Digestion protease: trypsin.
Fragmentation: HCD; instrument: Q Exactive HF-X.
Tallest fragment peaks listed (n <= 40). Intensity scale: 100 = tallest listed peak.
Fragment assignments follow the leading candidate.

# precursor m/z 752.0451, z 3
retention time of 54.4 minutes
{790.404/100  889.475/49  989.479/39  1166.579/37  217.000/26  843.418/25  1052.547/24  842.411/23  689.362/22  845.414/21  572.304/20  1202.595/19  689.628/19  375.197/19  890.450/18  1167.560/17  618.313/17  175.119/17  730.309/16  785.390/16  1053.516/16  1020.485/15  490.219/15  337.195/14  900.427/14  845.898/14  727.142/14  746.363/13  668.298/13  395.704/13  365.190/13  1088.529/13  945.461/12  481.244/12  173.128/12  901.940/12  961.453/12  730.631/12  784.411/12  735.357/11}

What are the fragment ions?
y1 +R (175.119), y3 +AE (375.197), y4 +D (490.219), y5 +K (618.313), y6 +A (689.362), y7 +T (790.404), y7^2+ (395.704), y8 +V (889.475), y9 +Y (1052.547), y10 +N (1166.579), y15^2+ (845.414), y16^2+ +L (901.940), y17^2+ +S (945.461), b4 (365.190), b8 (785.390), b9 +G (842.411), b10 +F (989.479), b12 +VN (1202.595), a4 (337.195), precursor-NH3^3+ (746.363)

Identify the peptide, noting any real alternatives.
VAGHSLGYGFVNYVTAKDAER (prob. 0.99)

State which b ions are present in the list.
b4, b8, b9, b10 and b12.